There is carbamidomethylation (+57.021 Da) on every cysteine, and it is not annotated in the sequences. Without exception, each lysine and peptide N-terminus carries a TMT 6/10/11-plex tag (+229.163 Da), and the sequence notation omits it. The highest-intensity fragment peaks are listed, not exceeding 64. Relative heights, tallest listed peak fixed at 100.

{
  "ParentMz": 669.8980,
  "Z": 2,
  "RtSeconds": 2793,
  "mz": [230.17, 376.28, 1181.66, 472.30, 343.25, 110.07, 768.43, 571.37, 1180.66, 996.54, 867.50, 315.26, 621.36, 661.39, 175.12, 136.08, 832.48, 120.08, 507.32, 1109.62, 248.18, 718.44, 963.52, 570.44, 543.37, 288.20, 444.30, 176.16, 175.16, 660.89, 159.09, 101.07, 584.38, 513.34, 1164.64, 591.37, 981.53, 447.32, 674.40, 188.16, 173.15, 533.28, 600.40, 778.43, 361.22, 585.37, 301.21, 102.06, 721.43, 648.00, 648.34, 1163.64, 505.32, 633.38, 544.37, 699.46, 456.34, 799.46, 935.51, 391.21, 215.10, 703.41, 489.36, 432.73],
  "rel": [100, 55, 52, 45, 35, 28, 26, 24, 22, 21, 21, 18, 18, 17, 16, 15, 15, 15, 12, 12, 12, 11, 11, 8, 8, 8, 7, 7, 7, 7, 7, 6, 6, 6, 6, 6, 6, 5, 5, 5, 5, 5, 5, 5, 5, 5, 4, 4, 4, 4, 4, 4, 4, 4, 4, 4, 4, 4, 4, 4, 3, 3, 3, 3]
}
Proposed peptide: LEVFNMK
Estimated confidence: 99%
Formula: C56[13C]8H105N11[15N]2O15S
Error: +2.4 ppm
Bonds covered: 6 of 6
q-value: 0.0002
Precursor neutral mass: 1337.781 Da
Residues the ladder does not order: none
Peak labels:
mz,ion
102.06,immonium E
120.08,immonium F
230.17,cleaved tag
315.26,a1
343.25,b1
376.28,y1
444.30,a2
472.30,b2
507.32,y2
543.37,a3
571.37,b3
621.36,y3
660.89,precursor-H2O^2
661.39,precursor-NH3^2
718.44,b4
768.43,y4
832.48,b5
867.50,y5
963.52,b6
996.54,y6

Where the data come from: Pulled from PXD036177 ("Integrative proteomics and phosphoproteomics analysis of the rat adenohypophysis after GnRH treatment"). The specimen is from Rattus norvegicus. Proteolytic enzyme: trypsin. Recorded with HCD fragmentation (instrument: Q Exactive HF).